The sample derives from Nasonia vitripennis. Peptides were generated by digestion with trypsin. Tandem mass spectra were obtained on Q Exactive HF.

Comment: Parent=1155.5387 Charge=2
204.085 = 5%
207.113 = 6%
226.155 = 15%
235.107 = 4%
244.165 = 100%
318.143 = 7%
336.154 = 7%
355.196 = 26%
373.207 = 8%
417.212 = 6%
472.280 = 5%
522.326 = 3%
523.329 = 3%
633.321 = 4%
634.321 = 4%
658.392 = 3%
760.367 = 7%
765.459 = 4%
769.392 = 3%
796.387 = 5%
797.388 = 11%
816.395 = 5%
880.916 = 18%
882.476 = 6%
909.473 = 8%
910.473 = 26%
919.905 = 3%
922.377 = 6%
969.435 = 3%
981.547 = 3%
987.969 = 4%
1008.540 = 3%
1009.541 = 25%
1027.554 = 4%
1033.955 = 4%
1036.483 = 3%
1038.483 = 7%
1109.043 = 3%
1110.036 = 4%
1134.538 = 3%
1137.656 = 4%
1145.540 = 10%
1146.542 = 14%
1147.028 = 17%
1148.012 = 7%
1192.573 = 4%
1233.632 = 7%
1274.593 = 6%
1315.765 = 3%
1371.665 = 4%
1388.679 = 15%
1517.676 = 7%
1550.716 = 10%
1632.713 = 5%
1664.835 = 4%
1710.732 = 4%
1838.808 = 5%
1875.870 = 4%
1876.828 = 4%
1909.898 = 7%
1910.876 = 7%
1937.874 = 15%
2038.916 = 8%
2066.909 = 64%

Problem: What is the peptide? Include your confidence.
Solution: SFTVDENEPVRFEC(+57.02)QVEPK (0.99)

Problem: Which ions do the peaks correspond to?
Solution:
y2	244.165
y3	373.207
y4	472.280
y6	760.367
y8	1036.483
y9	1192.573
y11	1388.679
y13^2	816.395
y14^2	880.916
y15	1875.870
y16^2	987.969
y17^2	1038.483
b2	235.107
b3	336.154
b8	922.377
b11	1274.593
b13	1550.716
b14	1710.732
b15	1838.808
b15^2	919.905
b16	1937.874
b16^2	969.435
b17	2066.909
b17^2	1033.955
y2-H2O	226.155
y3-H2O	355.196
y11-NH3	1371.665
b3-H2O	318.143
b4-H2O	417.212
a2	207.113
a17	2038.916
parent-H2O^2	1146.542
parent-NH3^2	1147.028

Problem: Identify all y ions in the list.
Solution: y2, y3, y4, y6, y8, y9, y11, y13, y14, y15, y16 and y17.

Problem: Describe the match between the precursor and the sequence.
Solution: Expected m/z 1155.5390; deviation -0.2 ppm.

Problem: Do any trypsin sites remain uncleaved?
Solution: Count: 1. Location: after R11.